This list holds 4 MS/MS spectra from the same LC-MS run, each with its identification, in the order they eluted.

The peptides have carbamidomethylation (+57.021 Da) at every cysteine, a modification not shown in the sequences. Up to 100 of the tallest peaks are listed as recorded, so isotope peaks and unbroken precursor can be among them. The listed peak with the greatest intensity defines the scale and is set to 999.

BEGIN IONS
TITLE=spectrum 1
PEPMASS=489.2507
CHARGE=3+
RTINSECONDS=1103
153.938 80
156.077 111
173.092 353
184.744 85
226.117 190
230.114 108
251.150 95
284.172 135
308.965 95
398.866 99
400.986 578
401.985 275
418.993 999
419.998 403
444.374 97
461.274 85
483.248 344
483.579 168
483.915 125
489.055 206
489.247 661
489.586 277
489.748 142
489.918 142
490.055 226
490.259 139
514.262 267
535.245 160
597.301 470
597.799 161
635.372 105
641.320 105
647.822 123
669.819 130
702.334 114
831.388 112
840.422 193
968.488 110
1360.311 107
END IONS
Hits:
1) RLEDTSETHLHK (90%)
Error: -1.2 ppm
Labelled peaks:
  284.172 y2
  483.248 parent-H2O^3
  483.579 parent-H2O^3 iso1
  483.915 parent-H2O^3 iso2
  514.262 b4
  535.245 b9^2
  597.301 b5-H2O
  635.372 y5
  702.334 b6
  831.388 b7

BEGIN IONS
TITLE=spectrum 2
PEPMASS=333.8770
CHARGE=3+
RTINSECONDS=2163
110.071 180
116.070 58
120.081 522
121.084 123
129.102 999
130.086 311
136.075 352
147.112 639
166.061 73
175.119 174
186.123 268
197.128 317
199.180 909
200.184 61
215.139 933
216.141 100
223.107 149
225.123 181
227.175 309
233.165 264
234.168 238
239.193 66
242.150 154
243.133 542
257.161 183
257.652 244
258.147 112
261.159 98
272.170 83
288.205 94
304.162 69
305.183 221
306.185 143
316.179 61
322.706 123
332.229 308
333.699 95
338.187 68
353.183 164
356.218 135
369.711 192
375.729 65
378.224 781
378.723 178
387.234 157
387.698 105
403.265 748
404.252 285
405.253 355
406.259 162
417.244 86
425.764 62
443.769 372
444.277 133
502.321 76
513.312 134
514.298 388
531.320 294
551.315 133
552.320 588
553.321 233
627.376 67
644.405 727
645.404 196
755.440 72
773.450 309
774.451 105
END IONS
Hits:
1) LLELQAGKK (99%)
Error: -3.3 ppm
Labelled peaks:
  129.102 y1-H2O
  130.086 y1-NH3
  147.112 y1
  186.123 GK internal
  199.180 a2
  200.184 a2 iso1
  215.139 LE-CO internal
  216.141 LE-CO internal iso1
  225.123 LE-H2O internal
  227.175 b2
  242.150 LQ internal
  243.133 LE internal
  257.161 AGK internal
  257.652 y5-NH3^2
  322.706 y6^2
  332.229 y3
  356.218 b3
  378.224 y7-H2O^2
  378.723 y7-H2O^2 iso1
  387.234 y7^2
  403.265 y4
  443.769 y8^2
  514.298 y5-NH3
  531.320 y5
  627.376 y6-NH3
  644.405 y6
  645.404 y6 iso1
  755.440 y7-H2O
  773.450 y7
  774.451 y7 iso1

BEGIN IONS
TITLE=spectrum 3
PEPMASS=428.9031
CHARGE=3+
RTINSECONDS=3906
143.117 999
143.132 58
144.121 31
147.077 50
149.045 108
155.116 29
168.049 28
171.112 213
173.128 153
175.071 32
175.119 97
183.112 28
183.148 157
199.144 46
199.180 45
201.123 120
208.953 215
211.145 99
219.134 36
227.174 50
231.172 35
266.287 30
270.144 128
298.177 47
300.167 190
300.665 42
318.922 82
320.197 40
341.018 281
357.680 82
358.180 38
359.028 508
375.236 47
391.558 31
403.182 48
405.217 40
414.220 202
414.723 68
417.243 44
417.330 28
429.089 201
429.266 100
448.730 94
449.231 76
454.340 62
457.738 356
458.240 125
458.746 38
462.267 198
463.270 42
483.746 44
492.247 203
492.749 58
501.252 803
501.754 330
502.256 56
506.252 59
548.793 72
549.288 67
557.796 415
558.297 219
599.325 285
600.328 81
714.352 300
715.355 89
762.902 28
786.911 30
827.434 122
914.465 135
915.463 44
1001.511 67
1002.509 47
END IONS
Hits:
1) GLLSSLDHSSIR (90%)
Error: +3.2 ppm
Labelled peaks:
  143.117 a2
  144.121 a2 iso1
  147.077 SS-CO internal
  171.112 b2
  173.128 LS-CO internal
  175.071 SS internal
  175.119 y1
  183.112 LS-H2O internal
  199.180 LL-CO internal
  201.123 LS internal
  227.174 LL internal
  300.167 y5^2
  357.680 y6^2
  358.180 y6^2 iso1
  375.236 y3
  403.182 SSLD internal
  405.217 y7-H2O^2
  414.220 y7^2
  414.723 y7^2 iso1
  448.730 y8-H2O^2
  449.231 y8-H2O^2 iso1
  457.738 y8^2
  458.240 y8^2 iso1
  458.746 y8^2 iso2
  462.267 y4
  463.270 y4 iso1
  492.247 y9-H2O^2
  492.749 y9-H2O^2 iso1
  501.252 y9^2
  501.754 y9^2 iso1
  502.256 y9^2 iso2
  548.793 y10-H2O^2
  557.796 y10^2
  558.297 y10^2 iso1
  599.325 y5
  600.328 y5 iso1
  714.352 y6
  715.355 y6 iso1
  827.434 y7
  914.465 y8
  915.463 y8 iso1
  1001.511 y9
  1002.509 y9 iso1

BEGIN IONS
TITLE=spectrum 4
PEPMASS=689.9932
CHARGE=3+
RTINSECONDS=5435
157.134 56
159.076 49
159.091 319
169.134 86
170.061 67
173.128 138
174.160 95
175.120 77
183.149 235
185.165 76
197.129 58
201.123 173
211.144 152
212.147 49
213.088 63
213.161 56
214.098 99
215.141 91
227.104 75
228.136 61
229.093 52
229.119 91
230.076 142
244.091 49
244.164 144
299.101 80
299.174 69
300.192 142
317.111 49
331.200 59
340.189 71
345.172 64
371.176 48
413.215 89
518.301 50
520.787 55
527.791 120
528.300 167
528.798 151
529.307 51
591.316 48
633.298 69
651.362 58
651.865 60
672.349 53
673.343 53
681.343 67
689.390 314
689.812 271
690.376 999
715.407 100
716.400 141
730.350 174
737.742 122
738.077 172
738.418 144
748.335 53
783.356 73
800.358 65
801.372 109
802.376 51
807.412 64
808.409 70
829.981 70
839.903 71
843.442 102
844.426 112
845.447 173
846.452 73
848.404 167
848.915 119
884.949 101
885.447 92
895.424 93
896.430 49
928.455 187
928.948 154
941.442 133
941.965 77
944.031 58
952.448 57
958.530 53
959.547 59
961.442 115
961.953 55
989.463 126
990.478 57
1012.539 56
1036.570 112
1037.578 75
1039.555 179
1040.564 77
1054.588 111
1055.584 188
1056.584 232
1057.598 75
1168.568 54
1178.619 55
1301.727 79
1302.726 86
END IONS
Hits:
1) WWDNLNHLSQFVDHEK (90%)
Error: -1.0 ppm
Labelled peaks:
  159.091 immonium W
  345.172 a2
  413.215 y3
  848.404 y14^2
  941.442 y15^2
  961.442 b15^2
  989.463 y8

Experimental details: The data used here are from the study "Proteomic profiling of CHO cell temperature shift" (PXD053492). The sample comes from Cricetulus griseus. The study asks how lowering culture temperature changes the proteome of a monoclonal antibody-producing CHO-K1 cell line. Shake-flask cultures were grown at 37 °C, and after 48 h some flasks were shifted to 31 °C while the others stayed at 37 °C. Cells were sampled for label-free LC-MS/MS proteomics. Recorded for this sample: strain: CHO-K1 (monoclonal antibody producing); material: cells; medium: SFM-II; treatment: temperature shift to 31 °C. Digestion was done with trypsin. Run on Orbitrap Eclipse, fragmented with HCD.